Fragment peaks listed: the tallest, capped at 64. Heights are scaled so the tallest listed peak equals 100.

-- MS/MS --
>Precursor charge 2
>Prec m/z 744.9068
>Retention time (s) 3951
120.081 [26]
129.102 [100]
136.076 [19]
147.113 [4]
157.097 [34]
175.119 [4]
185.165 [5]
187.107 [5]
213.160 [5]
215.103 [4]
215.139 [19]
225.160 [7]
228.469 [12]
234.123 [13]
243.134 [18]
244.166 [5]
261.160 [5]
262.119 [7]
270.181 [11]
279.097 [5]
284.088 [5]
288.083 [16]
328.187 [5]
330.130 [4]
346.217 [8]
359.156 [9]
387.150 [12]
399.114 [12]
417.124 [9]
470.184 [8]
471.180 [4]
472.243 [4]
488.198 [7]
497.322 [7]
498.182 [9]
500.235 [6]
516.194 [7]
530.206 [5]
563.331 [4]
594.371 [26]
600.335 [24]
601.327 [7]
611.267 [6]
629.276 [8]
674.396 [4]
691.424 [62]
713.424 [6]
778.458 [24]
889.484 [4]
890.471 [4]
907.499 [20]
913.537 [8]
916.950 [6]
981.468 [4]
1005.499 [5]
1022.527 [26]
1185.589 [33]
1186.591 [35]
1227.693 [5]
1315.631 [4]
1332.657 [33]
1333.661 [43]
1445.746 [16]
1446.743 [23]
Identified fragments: 147.113: y1 | 600.335: y6 | 713.424: y7 | 913.537: y9 | 1227.693: y13 | 262.119: b2 | 889.484: b9 | 129.102: y1-H2O | 234.123: a2 | 120.081: F immonium
Ranking:
1. NFGGTVSIIPVGEAK (90%)
PTMs: none
Molecular formula: C67H109N17O21
Calculated mass: 1487.7984 Da
Backbone bonds with an ion: 5 of 14
From protein: Kinesin-like protein KIF14 (KIF14, Q15058)
Taxon: Homo sapiens
Observed mass: 1487.799 Da
Order taken from the database: N1-F2, G3-V6, S7-I8, P10-A14
Likely also present: GVLEGDDVLFYDESPPPRPK, 3+, precursor 744.04. Ions: 157.097: b2 | 244.166: y2 | 270.181: b3 | 497.322: y4 | 594.371: y5 | 691.424: y6 | 778.458: y7 | 907.499: y8 | 1022.527: y9 | 1185.589: y10 | 1332.657: y11 | 1445.746: y12

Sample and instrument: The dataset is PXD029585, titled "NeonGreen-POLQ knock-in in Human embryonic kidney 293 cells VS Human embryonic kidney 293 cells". The sample comes from Homo sapiens. The digest was prepared with trypsin. The mass spectrometer used was Orbitrap Exploris 480, with HCD as the fragmentation method.